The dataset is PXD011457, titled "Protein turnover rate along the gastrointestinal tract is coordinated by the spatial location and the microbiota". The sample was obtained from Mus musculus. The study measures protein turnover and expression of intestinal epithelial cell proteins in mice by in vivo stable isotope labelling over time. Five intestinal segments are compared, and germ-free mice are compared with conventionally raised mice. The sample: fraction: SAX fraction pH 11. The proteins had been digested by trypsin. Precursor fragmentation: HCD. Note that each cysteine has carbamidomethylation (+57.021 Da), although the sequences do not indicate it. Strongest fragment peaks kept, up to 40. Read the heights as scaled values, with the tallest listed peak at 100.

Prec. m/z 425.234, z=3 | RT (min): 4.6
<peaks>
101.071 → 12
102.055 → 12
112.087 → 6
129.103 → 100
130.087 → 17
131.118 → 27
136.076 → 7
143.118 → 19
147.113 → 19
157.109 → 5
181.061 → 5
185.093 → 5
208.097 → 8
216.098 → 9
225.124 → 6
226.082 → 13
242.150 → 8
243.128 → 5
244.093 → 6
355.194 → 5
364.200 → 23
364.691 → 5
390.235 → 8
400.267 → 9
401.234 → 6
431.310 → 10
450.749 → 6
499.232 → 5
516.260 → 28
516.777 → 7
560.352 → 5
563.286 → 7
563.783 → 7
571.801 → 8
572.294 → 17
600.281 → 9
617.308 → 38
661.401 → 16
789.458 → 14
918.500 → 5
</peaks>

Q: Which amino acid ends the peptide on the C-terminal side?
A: K, that is, lysine.

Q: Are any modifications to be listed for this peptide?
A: No modification to report.

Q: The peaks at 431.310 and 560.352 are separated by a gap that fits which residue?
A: The gap equals 129.042 and corresponds to glutamate (E), which has a residue mass of 129.043.

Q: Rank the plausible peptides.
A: LQNEQTERKK
Confidence in the match: 0.99

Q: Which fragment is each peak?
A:
101.071  imm Q
102.055  imm E
112.087  imm R-NH3
129.103  y1-H2O
130.087  y1-NH3
147.113  y1
225.124  b2-NH3
242.150  b2
431.310  y3
450.749  y7-H2O^2
516.777  y8^2
560.352  y4
571.801  y9-H2O^2
572.294  y9-NH3^2
661.401  y5
789.458  y6
918.500  y7